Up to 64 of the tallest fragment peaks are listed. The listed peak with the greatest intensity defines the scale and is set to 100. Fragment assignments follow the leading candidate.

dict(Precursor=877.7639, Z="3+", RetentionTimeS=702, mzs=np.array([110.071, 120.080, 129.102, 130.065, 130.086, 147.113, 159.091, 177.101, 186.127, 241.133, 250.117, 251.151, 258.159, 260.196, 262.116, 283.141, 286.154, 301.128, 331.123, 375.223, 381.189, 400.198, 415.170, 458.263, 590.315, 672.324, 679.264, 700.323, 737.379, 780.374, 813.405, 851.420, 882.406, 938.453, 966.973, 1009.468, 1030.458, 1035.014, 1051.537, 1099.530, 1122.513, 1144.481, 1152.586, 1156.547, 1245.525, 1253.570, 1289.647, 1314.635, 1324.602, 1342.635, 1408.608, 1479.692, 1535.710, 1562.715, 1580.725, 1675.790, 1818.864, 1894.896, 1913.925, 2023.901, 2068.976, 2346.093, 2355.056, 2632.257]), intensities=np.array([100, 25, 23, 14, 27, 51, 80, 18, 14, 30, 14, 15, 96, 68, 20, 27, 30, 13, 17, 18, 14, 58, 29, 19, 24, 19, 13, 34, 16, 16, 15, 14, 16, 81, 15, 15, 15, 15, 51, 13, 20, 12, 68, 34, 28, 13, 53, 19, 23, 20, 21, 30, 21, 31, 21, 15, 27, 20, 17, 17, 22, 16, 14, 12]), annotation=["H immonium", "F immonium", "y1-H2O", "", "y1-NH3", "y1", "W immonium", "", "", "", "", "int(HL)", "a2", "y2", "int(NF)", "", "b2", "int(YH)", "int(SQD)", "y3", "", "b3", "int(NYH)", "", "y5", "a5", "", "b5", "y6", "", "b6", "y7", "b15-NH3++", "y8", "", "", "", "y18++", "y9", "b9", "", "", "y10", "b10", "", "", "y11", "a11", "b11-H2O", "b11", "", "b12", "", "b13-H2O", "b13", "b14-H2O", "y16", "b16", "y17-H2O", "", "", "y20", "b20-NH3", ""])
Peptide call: WVNYHLTNAGWHTISNFSQDIK (high)
Calculated monoisotopic mass: 2630.2666 Da; Bond coverage: 17 of 21; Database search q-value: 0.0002; Precursor neutral mass: 2630.270 Da; Residues the ladder does not order: W1-V2, T7-A9, S18-Q19

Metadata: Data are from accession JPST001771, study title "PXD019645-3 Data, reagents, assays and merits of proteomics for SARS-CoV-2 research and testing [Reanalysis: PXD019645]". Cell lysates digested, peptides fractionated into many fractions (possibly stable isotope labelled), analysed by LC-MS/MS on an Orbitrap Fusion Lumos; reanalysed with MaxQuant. Recorded for this sample: material: cells. The digesting enzyme was trypsin. Acquired on Orbitrap Fusion Lumos.